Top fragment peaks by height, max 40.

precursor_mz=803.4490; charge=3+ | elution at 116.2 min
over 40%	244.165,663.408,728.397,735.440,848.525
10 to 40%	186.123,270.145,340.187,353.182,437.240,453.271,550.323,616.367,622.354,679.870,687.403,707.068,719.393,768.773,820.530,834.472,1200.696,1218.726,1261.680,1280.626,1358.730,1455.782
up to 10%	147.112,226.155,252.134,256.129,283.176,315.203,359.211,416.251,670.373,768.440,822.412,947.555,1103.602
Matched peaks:
* 147.112 = y1+ +K
* 244.165 = y2+ +P
* 315.203 = y3+ +A
* 416.251 = y4+ +T
* 616.367 = y6+ +SI
* 687.403 = y7+ +A
* 834.472 = y8+ +F
* 947.555 = y9+ +I
* 340.187 = b2+ +K(+114.03)P
* 437.240 = b3+ +P
* 550.323 = b4+ +I
* 453.271 = b7++ +EIL
* 226.155 = y2-H2O+
* 670.373 = y7-NH3+
* 1103.602 = y11-H2O+
* 252.134 = int(PPG)
* 270.145 = int(TAP)
* 663.408 = int(PPIEIL)
Top candidate: K(+114.03)PPIEILPPGMSSIFASITAPK, high, 90%
Elemental formula: C112H182N24O32S; Monoisotopic mass: 2407.3073 Da; Precursor error: +7.4 ppm; Intensity explained: 38%; Cleavages seen: 12 of 21; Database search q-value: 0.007; Stretches of unproven order: K1-P2, E5-L7, P8-S13, S17-I18

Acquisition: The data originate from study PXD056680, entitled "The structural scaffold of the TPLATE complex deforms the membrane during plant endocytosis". Source species: Arabidopsis thaliana. Peptides were generated by digestion with trypsin.